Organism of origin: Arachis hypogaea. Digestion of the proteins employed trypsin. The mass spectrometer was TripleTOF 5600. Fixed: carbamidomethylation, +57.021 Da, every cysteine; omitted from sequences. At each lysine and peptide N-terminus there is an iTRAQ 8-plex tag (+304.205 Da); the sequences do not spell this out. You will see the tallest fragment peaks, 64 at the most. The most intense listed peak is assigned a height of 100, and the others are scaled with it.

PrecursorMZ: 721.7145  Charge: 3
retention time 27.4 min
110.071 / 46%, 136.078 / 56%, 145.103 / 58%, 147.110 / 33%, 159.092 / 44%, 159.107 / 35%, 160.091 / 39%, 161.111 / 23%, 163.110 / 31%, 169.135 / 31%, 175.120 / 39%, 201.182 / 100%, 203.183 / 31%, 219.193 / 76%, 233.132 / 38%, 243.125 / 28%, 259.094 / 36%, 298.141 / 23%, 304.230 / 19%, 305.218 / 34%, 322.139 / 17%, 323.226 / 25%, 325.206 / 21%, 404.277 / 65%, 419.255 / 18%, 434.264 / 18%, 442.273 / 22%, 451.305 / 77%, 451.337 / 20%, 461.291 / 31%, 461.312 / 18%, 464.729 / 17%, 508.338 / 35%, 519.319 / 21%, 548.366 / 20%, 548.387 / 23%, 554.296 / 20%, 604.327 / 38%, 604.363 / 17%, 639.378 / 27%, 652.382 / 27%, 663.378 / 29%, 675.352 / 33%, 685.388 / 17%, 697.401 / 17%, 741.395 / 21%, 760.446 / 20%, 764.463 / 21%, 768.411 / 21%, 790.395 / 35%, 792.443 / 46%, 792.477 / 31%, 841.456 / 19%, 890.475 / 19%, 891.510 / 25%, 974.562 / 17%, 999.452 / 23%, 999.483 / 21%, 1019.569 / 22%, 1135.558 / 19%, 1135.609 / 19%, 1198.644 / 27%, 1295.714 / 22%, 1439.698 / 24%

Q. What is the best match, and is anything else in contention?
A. VGPYAVEDM(+15.99)IEMGK (firm, 99%)

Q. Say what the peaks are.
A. 508.34 (y2), 639.38 (y3), 768.41 (y4), 404.28 (b1), 461.31 (b2), 792.44 (b5), 891.51 (b6), 1135.61 (b8), 136.08 (Imm-Y)
Further peaks fit a co-eluting peptide: NANHQPPVLVDLSWNR (3+, m/z 722.06): 604.33 (b3), 675.35 (y5), 741.40 (b4), 1198.64 (y10)